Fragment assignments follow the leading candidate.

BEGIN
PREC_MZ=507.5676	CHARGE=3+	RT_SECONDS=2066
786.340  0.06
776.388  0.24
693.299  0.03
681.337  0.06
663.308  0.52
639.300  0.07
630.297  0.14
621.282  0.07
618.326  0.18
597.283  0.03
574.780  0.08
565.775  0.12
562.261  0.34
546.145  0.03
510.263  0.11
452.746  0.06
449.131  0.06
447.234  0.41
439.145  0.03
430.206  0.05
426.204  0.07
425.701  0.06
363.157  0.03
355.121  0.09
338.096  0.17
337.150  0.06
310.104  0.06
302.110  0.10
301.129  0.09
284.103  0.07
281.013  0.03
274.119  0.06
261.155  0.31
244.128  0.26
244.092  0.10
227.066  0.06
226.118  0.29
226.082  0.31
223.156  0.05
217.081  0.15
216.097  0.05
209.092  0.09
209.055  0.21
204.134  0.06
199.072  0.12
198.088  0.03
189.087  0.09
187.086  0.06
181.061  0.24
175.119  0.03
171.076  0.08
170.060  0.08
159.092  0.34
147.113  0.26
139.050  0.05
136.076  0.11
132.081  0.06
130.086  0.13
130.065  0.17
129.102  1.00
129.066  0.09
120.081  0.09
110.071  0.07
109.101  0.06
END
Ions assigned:
y1+ +K	147.11
y2+ +N	261.16
y3+ +W	447.23
y4+ +D	562.26
y5+ +T	663.31
y6+ +L	776.39
y7++ +K	452.75
y8++ +D	510.26
y9++ +E	574.78
y10++ +E	639.30
b2+ +EN	244.09
y1-H2O+	129.10
y1-NH3+	130.09
y2-NH3+	244.13
y3-NH3+	430.21
y9-H2O++	565.78
y10-H2O++	630.30
b2-H2O+	226.08
b2-NH3+	227.07
b3-H2O+	355.12
a2+	216.10
internal TD-CO	189.09
internal TD-H2O	199.07
internal TD	217.08
internal DW-CO	274.12
internal WN	301.13
internal DW	302.11
W immonium	159.09
Candidates:
1) ENEEDKLTDWNK [99%]
PTMs: none
Mass error: +1.3 ppm
Share of listed intensity explained: 65%
Cleavages seen: 10 of 11
From protein: RNA-binding protein 6 (RBM6, P78332)
Measured neutral mass: 1519.681 Da
Order not shown by the fragments: E1-N2

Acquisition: The sample was prepared from Homo sapiens. Recorded for this sample: strain: LoVo. Peptides were generated by digestion with trypsin. Fragmentation used: HCD.